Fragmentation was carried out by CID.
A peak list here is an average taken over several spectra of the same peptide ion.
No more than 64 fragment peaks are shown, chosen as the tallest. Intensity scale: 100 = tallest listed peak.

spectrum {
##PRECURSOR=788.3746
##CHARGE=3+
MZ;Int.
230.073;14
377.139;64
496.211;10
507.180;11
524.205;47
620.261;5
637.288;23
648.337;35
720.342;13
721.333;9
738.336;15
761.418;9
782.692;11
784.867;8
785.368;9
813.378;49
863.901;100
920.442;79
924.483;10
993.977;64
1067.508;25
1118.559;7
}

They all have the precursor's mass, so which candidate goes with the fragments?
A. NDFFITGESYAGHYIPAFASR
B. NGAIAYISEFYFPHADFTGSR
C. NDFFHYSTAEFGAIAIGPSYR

Choice A, NDFFITGESYAGHYIPAFASR. Ion types: b and y; matched: 15 for A, 0 for B and 6 for C.

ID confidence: confident
Fragment assignments:
y(6)	648.34
y(7) +I	761.42
y(8) +Y	924.48
y(10) +GH	1118.56
y(13)(2+) +SYA	720.34
y(14)(2+) +E	784.87
y(15)(2+) +G	813.38
y(16)(2+) +T	863.90
y(17)(2+) +I	920.44
y(18)(2+) +F	993.98
y(19)(2+) +F	1067.51
b(2) +ND	230.07
b(3) +F	377.14
b(4) +F	524.21
b(5) +I	637.29
b(6) +T	738.34
b(4)-NH3	507.18
b(5)-NH3	620.26
a(4)	496.21
precursor-NH3(3+)	782.69
y(14)(2+) iso1	785.37